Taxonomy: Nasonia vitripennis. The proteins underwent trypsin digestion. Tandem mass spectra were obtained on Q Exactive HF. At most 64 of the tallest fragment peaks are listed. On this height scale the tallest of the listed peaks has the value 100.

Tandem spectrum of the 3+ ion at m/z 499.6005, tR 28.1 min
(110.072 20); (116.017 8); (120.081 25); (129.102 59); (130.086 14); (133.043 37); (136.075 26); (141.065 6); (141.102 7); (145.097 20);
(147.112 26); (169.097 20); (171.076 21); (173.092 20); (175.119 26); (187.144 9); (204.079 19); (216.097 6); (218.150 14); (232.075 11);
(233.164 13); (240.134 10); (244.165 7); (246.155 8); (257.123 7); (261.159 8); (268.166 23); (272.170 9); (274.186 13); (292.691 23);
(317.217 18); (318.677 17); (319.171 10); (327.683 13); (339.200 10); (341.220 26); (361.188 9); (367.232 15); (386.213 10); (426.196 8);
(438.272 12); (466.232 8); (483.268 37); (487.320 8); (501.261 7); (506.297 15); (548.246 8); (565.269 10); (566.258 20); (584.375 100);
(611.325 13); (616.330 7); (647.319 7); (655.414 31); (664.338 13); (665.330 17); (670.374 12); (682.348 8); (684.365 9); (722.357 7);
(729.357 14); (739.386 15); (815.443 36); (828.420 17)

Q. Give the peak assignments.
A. 147.11: y1 +K; 218.15: y2 +A; 317.22: y3 +V; 487.32: y5 +AV; 244.17: y5(2+); 584.38: y6 +P; 292.69: y6(2+); 655.41: y7 +A; 815.44: y8 +C(+57.02); 682.35: b7; 129.10: y1-H2O; 130.09: y1-NH3; 240.13: b2-NH3; 120.08: b2-H2O(2+); 565.27: b6-H2O; 566.26: b6-NH3; 664.34: b7-H2O; 665.33: b7-NH3; 268.17: internal-PAV; 339.20: internal-APAV; 341.22: internal-AVVA; 367.23: internal-PAVV; 438.27: internal-PAVVA; 133.04: Imm-C(cam)

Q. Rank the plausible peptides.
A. {"QKDGPGVC(+57.02)APAVVAK": "99%"}

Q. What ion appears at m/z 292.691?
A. The peak at m/z 292.691 comes from y6(2+), that is, the last 6 residues (PAVVAK), charge 2+.

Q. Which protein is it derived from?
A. HMG box domain-containing protein (A0A7M7QCE3), residues 413 to 427; number of other genes with the same peptide: 1.

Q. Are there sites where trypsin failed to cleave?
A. 1, located after K2.